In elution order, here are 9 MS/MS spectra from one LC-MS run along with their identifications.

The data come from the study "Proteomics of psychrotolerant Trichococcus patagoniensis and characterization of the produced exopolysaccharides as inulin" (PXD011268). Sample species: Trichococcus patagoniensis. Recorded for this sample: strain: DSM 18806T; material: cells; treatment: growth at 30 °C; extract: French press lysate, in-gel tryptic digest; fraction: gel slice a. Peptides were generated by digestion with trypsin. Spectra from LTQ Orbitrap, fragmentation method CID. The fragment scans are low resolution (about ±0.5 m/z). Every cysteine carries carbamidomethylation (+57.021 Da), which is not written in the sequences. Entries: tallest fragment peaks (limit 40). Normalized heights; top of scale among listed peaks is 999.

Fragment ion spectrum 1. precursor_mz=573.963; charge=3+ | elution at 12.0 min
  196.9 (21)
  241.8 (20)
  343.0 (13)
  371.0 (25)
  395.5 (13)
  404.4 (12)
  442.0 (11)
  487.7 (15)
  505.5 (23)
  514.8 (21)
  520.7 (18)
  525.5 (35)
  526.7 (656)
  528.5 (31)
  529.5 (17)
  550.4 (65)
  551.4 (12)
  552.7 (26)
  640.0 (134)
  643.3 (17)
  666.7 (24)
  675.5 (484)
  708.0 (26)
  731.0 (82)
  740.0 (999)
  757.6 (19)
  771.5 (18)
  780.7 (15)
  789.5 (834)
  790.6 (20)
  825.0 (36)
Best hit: AAVEANDLEQM(+15.99)KTKR
Posterior probability: 99%
Labelled peaks:
b4: 371.0
y8 2+: 525.5
y13 3+: 526.7
y14 3+: 550.4
y10 2+: 640.0
y11 2+: 675.5
y12-H2O 2+: 731.0
y12 2+: 740.0
y13 2+: 789.5
y14 2+: 825.0

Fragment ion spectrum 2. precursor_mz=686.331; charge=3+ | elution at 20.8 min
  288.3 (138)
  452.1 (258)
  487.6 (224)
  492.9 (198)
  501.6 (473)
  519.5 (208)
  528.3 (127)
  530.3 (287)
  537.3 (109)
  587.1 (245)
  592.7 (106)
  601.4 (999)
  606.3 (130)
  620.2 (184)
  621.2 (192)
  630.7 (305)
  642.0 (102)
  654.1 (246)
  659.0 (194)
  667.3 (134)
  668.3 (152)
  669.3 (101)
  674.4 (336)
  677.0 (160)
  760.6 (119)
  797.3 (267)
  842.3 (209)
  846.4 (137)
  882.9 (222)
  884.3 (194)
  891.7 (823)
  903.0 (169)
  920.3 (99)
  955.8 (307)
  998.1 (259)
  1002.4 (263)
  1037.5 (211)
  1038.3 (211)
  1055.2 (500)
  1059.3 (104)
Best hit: DM(+15.99)QKGQAAGVGNSIM(+15.99)YVGAK
Posterior probability: 99%
Labelled peaks:
b9 2+: 452.1
b10 2+: 501.6
y10 2+: 528.3
b11 2+: 530.3
y5: 537.3
b12 2+: 587.1
y12 2+: 606.3
b13 2+: 630.7
y13 2+ or y19-H2O 3+: 642.0
y6-NH3: 667.3
y7: 797.3
b16 2+: 842.3
b8: 846.4
b17-H2O 2+: 882.9
y8: 884.3
b17 2+: 891.7
b18 2+: 920.3
b19 2+: 955.8
y9: 998.1
b10: 1002.4
y10: 1055.2
b11: 1059.3

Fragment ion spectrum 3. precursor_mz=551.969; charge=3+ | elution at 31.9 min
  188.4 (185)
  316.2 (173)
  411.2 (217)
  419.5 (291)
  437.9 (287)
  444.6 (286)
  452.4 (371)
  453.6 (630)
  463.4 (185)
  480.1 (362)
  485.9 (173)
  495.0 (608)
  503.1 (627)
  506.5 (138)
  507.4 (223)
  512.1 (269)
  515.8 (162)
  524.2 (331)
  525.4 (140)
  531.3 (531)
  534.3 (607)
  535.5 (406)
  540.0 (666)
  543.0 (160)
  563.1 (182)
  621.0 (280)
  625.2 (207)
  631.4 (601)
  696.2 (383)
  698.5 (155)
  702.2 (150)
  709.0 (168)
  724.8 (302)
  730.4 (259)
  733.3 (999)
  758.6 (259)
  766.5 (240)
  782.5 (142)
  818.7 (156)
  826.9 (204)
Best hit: TSGGLHGVGASVVNALSK
Posterior probability: 90%
Labelled peaks:
b10 2+: 419.5
y6: 631.4
y7: 730.4
y16 2+: 733.3
b9: 766.5

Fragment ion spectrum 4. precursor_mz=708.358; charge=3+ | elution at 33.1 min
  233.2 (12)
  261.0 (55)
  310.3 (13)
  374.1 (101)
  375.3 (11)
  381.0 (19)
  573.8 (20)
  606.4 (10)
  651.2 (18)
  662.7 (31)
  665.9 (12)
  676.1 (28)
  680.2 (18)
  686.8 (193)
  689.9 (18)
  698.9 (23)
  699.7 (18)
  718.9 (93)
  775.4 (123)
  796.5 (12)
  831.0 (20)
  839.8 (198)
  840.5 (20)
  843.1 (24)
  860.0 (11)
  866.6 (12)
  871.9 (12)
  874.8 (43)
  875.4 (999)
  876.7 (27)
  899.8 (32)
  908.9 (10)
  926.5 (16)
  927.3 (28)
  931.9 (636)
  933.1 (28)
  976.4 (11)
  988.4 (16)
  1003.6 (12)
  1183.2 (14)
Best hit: M(+15.99)LIAELPGVGAEYPM(+15.99)SREK
Posterior probability: 99%
Labelled peaks:
b2: 261.0
b3: 374.1
b3 isotope: 375.3
y13 2+: 718.9
y14 2+: 775.4
y15 2+: 839.8
y16 2+: 875.4
y17 2+: 931.9

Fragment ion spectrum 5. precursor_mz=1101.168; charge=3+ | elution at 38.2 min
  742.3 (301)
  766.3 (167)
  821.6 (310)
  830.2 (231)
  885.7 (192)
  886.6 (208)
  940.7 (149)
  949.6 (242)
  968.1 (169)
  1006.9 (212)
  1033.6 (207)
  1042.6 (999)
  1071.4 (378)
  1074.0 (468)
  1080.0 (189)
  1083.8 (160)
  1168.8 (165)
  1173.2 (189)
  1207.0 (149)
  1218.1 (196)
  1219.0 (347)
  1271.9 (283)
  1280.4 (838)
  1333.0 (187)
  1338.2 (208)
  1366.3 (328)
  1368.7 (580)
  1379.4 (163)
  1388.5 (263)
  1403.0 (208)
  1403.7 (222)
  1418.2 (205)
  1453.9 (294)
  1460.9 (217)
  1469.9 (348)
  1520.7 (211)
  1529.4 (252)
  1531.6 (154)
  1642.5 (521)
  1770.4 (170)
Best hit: M(+15.99)TM(+15.99)AVAESLREDYLQQNAFDDVDTYTSR
Posterior probability: 99%
Labelled peaks:
y6: 742.3
b7: 766.3
y14 2+: 830.2
b15 2+: 885.7
b17 2+: 1006.9
b18-H2O 2+: 1033.6
b18 2+: 1042.6
y9: 1071.4
y19 2+: 1168.8
b22 2+: 1280.4
y22 2+: 1333.0
b23 2+: 1338.2
b12: 1366.3
y23 2+: 1368.7
b24 2+: 1388.5
y12: 1403.7
y24 2+: 1418.2
y25 2+: 1453.9
b25 2+: 1469.9
b26 2+: 1520.7
y13: 1531.6
b14: 1642.5

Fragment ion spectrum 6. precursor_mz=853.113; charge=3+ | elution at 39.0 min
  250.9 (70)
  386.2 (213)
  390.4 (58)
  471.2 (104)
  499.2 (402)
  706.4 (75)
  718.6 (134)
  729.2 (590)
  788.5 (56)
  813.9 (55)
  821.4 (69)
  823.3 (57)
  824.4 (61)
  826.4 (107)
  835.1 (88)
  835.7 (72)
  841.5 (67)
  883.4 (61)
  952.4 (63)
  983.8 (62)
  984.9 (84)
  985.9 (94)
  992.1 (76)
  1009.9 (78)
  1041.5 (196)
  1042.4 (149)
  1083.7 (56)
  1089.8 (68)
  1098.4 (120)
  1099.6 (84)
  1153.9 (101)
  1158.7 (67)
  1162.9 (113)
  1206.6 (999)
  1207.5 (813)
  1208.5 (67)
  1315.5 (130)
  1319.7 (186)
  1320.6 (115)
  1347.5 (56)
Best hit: IQQVWSKLNLDDEAEDVVIQSK
Posterior probability: 99%
Labelled peaks:
y7: 788.5
b14 2+: 821.4
y17 2+: 952.4
b19-H2O 2+: 1089.8
b19 2+: 1098.4
y20 2+: 1158.7
b20 2+: 1162.9
b21 2+: 1206.6
y12: 1347.5

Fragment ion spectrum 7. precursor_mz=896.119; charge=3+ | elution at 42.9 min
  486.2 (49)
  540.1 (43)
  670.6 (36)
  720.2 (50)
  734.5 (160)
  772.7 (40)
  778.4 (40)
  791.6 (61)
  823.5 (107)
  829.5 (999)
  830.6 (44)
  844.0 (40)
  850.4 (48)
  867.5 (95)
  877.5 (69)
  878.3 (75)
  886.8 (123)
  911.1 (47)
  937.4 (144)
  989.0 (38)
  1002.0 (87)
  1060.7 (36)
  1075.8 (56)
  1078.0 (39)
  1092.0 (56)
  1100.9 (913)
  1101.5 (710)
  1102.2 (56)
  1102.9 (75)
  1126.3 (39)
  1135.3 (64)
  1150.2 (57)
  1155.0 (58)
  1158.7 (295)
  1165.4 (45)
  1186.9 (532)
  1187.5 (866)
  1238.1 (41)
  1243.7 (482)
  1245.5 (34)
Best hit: SLIGDPTETAM(+15.99)VQYGLEKGFDLSAK
Posterior probability: 90%
Labelled peaks:
y20 3+: 734.5
y23-H2O 3+: 823.5
y23 3+: 829.5
y24 3+: 867.5
y16 2+: 886.8
y17 2+: 937.4
y18 2+: 1002.0
y20 2+: 1100.9
b21 2+: 1135.3
y21 2+: 1158.7
y22 2+: 1187.5
y23 2+: 1243.7

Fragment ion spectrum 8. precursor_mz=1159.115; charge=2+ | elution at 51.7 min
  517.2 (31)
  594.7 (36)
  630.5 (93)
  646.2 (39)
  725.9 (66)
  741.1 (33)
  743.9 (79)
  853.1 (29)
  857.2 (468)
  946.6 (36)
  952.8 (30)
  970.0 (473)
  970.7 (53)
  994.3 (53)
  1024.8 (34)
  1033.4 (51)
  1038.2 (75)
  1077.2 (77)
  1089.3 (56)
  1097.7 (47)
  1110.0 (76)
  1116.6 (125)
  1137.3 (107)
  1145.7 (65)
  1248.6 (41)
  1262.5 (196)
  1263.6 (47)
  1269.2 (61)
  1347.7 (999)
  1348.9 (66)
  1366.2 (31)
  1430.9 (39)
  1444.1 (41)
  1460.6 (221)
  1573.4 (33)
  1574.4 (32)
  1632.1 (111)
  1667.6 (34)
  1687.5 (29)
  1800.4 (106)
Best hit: LIMEDAAIIPLYQEAETQLR
Posterior probability: 90%
Labelled peaks:
y4: 517.2
y5: 646.2
b8: 857.2
y9: 1137.3
y11: 1347.7
y11 isotope: 1348.9
y12: 1460.6

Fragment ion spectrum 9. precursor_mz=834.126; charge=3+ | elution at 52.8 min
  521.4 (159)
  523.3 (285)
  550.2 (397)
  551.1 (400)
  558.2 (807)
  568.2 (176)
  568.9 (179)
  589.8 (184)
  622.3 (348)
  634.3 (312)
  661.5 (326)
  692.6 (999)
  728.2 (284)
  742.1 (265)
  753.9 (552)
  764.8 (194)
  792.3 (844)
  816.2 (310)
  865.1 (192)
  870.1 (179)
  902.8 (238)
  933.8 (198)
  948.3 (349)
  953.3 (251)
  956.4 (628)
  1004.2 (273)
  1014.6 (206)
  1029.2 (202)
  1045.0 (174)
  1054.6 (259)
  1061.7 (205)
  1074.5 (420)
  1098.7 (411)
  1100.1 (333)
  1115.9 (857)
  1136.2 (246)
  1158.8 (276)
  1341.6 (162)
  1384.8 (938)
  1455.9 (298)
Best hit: FLNTLTNLGAAPEPNLTVLWSTK
Posterior probability: 90%
Labelled peaks:
y4: 521.4
b11-H2O 2+: 550.2
y5: 634.3
y15 2+: 792.3
y18 2+: 956.4
y19-H2O 2+: 1004.2
y20-H2O 2+: 1054.6
y9: 1061.7
y10: 1158.8
y12: 1384.8
y13: 1455.9